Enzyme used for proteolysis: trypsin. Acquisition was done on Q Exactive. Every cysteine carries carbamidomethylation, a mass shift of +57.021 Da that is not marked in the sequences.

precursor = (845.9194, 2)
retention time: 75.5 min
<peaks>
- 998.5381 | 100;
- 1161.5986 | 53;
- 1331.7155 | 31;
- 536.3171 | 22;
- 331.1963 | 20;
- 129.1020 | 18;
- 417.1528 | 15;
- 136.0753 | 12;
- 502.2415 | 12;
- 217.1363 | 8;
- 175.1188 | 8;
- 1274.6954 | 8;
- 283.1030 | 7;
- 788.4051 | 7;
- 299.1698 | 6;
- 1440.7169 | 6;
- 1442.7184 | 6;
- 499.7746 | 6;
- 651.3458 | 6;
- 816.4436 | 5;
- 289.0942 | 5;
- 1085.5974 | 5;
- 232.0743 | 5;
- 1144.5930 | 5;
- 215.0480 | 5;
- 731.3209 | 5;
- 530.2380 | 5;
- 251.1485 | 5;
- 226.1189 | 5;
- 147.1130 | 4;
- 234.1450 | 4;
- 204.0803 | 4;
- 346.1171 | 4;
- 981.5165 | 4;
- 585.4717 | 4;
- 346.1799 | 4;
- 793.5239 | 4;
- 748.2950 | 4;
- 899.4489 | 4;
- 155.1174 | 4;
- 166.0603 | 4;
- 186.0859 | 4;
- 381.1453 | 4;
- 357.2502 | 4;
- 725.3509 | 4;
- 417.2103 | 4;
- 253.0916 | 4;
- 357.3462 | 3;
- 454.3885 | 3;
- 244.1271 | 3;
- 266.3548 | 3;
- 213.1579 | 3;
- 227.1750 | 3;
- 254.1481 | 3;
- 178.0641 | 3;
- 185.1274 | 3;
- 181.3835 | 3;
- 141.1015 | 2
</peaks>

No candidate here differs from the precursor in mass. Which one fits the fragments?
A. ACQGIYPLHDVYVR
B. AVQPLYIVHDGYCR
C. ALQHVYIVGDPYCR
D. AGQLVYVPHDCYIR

A.

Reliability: high, 99%
Peak annotations: 998.5381 -> y8, 1161.5986 -> y9, 1331.7155 -> y11, 536.3171 -> y4, 417.1528 -> b4, 136.0753 -> imm Y, 502.2415 -> a5, 175.1188 -> y1, 1274.6954 -> y10, 788.4051 -> y6, 299.1698 -> internal QGI, 499.7746 -> y8(2+), 651.3458 -> y5, 289.0942 -> internal CQ, 232.0743 -> b2, 530.2380 -> b5, 251.1485 -> internal LH, 204.0803 -> a2, 346.1171 -> internal CQG, 981.5165 -> y8-NH3, 186.0859 -> internal QG, 253.0916 -> internal HD